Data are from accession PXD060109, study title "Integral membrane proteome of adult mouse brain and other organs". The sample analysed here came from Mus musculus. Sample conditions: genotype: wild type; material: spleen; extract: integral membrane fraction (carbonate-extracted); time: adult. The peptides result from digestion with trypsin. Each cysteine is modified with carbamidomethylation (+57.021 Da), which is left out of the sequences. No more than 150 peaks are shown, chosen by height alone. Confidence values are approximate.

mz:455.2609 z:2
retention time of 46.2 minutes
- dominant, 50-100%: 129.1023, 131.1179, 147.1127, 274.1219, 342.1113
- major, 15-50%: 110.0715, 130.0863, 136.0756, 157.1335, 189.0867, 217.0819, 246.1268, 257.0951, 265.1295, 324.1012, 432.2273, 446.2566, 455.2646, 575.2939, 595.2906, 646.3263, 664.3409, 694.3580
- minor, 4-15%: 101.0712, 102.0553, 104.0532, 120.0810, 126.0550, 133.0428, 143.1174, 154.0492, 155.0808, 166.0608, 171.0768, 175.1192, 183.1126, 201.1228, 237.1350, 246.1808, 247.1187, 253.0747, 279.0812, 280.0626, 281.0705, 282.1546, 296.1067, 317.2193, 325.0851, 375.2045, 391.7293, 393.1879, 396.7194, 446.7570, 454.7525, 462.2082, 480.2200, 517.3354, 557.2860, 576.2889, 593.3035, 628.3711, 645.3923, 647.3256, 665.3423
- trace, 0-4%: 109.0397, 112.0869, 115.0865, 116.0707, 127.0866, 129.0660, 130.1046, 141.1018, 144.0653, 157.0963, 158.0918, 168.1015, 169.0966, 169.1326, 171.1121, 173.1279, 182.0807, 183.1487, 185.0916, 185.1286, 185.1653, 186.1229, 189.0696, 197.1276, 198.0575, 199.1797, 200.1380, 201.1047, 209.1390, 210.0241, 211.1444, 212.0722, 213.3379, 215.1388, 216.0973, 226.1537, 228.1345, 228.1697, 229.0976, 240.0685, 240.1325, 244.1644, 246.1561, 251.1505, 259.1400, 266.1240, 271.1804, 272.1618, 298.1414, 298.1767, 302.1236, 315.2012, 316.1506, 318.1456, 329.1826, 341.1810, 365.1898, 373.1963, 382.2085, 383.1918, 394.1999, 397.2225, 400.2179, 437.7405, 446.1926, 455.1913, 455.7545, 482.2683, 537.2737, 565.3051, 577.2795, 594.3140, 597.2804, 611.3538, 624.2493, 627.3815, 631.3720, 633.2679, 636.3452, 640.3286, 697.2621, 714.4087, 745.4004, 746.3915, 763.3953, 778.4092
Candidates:
1. [Formyl]-VHQSLAVK: 90%
PTMs: formylation on the N-terminus
Theoretical neutral mass: 908.5080 Da
Error: -0.8 ppm
Protein's organism: Mus musculus
Order taken from the database: none
Explained peaks:
y1	147.1127
y2	246.1808
y3	317.2193
y5	517.3354
y6	645.3923
y7^2+	391.7293
b2	265.1295
b3	393.1879
b4	480.2200
b5	593.3035
b6	664.3409
b7^2+	382.2085
y1-H2O	129.1023
y1-NH3	130.0863
y2-H2O	228.1697
y6-H2O	627.3815
y6-NH3	628.3711
b2-H2O	247.1187
b4-H2O	462.2082
b5-H2O	575.2939
b6-H2O	646.3263
b7-H2O	745.4004
a2	237.1350
a3	365.1898
a5	565.3051
a6	636.3452
prec-H2O^2+	446.2566
prec^2+	455.2646
SLA internal	272.1618
QSL internal	329.1826
QSLA internal	400.2179
imm(Q)	101.0712
imm(H)	110.0715
y1-H2O iso1	130.1046
prec-H2O^2+ iso1	446.7570
b6-H2O iso1	647.3256
b6 iso1	665.3423